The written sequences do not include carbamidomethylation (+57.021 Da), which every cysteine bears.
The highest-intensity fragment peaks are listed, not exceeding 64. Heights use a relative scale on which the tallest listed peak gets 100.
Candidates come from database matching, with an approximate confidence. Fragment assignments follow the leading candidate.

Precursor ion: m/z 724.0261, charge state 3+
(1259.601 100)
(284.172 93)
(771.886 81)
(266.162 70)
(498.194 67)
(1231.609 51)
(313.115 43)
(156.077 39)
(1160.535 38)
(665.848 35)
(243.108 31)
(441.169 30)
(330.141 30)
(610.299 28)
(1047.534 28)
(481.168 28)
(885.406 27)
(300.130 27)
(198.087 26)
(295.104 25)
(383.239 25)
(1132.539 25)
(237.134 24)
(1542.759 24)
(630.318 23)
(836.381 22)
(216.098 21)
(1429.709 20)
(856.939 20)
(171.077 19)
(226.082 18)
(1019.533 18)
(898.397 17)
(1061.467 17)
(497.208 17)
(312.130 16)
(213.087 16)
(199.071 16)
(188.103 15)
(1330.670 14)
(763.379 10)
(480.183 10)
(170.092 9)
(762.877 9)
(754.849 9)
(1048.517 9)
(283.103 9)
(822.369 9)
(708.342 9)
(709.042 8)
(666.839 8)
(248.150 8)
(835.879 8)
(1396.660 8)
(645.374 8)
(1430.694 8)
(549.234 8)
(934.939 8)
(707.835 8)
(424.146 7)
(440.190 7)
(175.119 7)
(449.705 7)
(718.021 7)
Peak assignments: 188.103 = a2 | 198.087 = b2-H2O | 199.071 = b2-NH3 | 213.087 = int. PD | 216.098 = b2 | 237.134 = int. VH | 243.108 = int. NQ | 266.162 = y2-H2O | 284.172 = y2 | 300.130 = int. NQG | 312.130 = b3-H2O | 313.115 = b3-NH3 | 330.141 = b3 | 383.239 = y3 | 440.190 = b4-H2O | 441.169 = b4-NH3 | 497.208 = b5-H2O | 498.194 = b5-NH3 | 610.299 = b6-H2O | 645.374 = y5 | 665.848 = y11^2 | 718.021 = precursor-H2O^3 | 762.877 = y13-H2O^2 | 763.379 = y13-NH3^2 | 771.886 = y13^2 | 822.369 = b8-H2O | 835.879 = b15-H2O^2 | 856.939 = y15^2 | 885.406 = b16-H2O^2 | 934.939 = b17-H2O^2 | 1542.759 = y13
Possible peptides:
1. QSNQGIPDAQTNRDYVVHK (prob. 99%)
Modified residues: none
Elemental formula: C91H144N30O32
Calculated monoisotopic mass: 2169.0563 Da
Precursor error: +0.1 ppm
Intensity explained: 57%
Backbone bonds with an ion: 8 of 18
Taxon: Dreissena polymorpha
Neutral mass: 2169.056 Da

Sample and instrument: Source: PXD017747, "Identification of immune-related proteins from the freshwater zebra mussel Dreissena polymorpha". In terms of species, the sample is from Dreissena polymorpha. Protease: trypsin. Instrument | Q Exactive HF.